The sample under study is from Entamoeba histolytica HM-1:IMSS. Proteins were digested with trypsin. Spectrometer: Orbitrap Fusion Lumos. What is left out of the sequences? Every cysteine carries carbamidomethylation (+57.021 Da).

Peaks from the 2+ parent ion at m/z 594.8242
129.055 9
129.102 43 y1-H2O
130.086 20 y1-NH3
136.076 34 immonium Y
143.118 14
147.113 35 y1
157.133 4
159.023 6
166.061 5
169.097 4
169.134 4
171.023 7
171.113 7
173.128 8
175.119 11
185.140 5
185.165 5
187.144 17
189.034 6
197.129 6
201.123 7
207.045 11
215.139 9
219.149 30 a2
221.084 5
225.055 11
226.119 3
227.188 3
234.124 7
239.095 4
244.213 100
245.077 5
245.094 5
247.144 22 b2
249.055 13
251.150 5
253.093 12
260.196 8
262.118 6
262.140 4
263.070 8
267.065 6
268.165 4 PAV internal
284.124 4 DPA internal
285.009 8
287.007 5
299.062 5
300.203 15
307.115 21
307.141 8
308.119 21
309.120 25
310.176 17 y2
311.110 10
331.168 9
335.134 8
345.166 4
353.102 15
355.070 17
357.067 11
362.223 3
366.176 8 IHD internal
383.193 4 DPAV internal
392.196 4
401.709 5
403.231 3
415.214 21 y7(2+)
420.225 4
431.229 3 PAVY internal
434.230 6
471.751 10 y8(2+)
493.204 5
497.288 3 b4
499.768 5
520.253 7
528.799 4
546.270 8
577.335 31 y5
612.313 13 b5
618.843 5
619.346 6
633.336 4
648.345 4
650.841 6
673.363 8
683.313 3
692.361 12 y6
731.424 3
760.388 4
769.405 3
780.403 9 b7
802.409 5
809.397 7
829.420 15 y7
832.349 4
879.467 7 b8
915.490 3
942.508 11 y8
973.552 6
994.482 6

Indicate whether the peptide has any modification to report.
No, none to report.

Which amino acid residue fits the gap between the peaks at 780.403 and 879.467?
gap=99.064; residue=valine (V); residue mass=99.068

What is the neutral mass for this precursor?
The expression (m/z − 1.00728) × 2 evaluates to 1187.634 Da.

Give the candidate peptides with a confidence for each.
FVIHDPAVYK (0.99)

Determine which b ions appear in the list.
b2, b4, b5, b7 and b8.

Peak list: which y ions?
y1, y2, y5, y6, y7 and y8.

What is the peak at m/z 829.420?
m/z: 829.420 | Ion: y7 | Description: the last 7 residues (HDPAVYK), charge 1+

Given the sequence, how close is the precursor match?
m/z (calc) = 594.8242; error = 0.0 ppm.